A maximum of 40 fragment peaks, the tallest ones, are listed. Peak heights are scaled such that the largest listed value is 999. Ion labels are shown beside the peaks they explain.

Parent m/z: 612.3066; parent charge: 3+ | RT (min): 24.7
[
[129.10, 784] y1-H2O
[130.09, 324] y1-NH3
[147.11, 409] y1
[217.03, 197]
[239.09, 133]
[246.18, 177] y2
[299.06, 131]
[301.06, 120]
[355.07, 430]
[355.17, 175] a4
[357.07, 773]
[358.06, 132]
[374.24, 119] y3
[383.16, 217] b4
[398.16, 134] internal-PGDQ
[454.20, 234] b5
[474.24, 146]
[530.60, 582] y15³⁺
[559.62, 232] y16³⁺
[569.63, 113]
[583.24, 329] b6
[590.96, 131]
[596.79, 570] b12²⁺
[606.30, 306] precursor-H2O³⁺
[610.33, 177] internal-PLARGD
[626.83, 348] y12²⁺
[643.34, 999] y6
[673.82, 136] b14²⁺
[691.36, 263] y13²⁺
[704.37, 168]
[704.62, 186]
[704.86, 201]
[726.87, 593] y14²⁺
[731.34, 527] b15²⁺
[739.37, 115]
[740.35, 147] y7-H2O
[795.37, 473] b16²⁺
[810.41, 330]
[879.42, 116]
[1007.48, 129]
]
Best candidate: TGSHAEPLARGDPGDQVK [90%]
Modified residues: none
Share of listed intensity explained: 70%
Cleavages seen: 10 of 17
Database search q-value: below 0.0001
Residues the ladder does not order: T1-G2, P7-D12, P13-G14

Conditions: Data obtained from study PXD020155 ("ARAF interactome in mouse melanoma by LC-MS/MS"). The sample was taken from Mus musculus. Recorded for this sample: strain: NRAS-mutated mouse melanoma cells; material: cultured melanoma cells; medium: HAM F-12 with 10% fetal bovine serum; extract: anti-ARAF immunoprecipitation, on-bead tryptic digest. The peptides result from digestion with trypsin. The instrument was Q Exactive HF-X, and the fragmentation method was HCD.